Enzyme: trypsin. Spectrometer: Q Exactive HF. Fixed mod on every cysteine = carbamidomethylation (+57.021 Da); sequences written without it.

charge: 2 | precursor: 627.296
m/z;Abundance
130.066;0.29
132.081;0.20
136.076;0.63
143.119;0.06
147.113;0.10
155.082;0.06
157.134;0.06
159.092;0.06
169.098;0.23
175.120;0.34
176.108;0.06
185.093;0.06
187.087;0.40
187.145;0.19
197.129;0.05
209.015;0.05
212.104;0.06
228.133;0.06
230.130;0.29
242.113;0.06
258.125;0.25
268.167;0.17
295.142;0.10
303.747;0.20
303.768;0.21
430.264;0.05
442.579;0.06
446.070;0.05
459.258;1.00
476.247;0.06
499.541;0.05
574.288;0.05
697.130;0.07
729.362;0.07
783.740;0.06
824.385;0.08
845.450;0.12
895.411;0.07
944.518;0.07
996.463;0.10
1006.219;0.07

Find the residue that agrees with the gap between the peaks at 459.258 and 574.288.
A gap of 115.030 fits aspartate (D), residue mass 115.027.

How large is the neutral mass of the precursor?
1252.577 Da, obtained as 2 × (m/z − 1.00728).

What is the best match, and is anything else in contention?
AWTASYDPGSAK
Posterior probability: 0.99
Runners-up: -

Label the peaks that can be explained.
459.258 y5, 136.076 immonium Y, 230.130 a2, 258.125 b2, 147.113 y1, 996.463 y10, 824.385 y8, 895.411 y9, 242.113 PGS internal, 155.082 PG internal, 159.092 immonium W, 574.288 y6

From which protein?
Carbonic anhydrase 3 (CA3, P07450), residues 46 to 57; it is shared, with other genes numbering 1.